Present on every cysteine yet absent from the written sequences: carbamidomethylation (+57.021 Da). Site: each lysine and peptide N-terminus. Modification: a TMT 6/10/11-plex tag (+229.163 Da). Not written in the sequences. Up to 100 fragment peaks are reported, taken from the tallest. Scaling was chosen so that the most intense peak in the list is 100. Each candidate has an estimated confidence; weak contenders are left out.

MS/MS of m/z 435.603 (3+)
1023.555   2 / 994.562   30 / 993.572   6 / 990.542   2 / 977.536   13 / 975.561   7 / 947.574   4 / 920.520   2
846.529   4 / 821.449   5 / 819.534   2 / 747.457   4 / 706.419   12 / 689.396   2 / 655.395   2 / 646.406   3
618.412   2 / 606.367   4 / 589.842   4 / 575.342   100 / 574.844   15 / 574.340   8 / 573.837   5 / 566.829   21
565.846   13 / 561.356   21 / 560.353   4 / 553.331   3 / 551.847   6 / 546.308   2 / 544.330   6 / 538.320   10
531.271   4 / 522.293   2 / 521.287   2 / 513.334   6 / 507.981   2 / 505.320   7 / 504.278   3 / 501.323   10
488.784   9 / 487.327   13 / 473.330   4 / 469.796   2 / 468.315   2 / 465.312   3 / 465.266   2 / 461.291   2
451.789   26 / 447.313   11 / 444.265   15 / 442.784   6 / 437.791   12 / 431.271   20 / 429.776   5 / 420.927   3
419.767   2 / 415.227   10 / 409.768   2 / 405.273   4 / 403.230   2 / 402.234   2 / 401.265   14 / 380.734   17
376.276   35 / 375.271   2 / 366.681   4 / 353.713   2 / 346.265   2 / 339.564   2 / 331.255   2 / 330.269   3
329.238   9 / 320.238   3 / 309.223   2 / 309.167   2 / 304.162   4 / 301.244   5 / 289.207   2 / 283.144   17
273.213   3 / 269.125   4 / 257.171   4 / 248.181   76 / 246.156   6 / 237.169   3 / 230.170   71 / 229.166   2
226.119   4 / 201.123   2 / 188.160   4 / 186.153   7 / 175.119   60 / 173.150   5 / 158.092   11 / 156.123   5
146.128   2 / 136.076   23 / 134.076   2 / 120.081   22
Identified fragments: 175.119 = y1 +R, 304.162 = y2 +E, 403.230 = y3 +V, 504.278 = y4 +T, 431.271 = y5^2 +K, 488.784 = y6^2 +D, 329.238 = b1 +V, 444.265 = b2 +D, 401.265 = b3^2 +K, 451.789 = b4^2 +T, 501.323 = b5^2 +V, 565.846 = b6^2 +E, 158.092 = y1-NH3, 442.784 = b4-H2O^2, 301.244 = a1, 574.340 = internal-DKT, 230.170 = intact tag
Assignment: VDKTVER
How sure: near certain, 99%
Mods: only the fixed ones
Molecular formula: C51[13C]8H103N13[15N]2O17
Calculated monoisotopic mass: 1303.7865 Da
Share of listed intensity explained: 30%
Protein: Immunoglobulin heavy constant gamma 2 (IGHG2, P01859)
Residues: 94-100
Taxon: Homo sapiens
Residues the ladder does not order: none

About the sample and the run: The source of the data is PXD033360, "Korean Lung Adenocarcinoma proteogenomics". This sample is of Homo sapiens origin. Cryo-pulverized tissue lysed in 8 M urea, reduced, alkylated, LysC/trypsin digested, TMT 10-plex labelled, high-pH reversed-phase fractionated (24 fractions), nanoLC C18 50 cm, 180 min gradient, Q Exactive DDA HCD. The sample: material: lung tissue; clinical group: never-smoker lung adenocarcinoma without EGFR or ALK alteration; extract: tryptic peptides, high-pH reversed-phase fraction, global proteome; fraction: 20. The sample was digested using trypsin. Instrument: Q Exactive, HCD.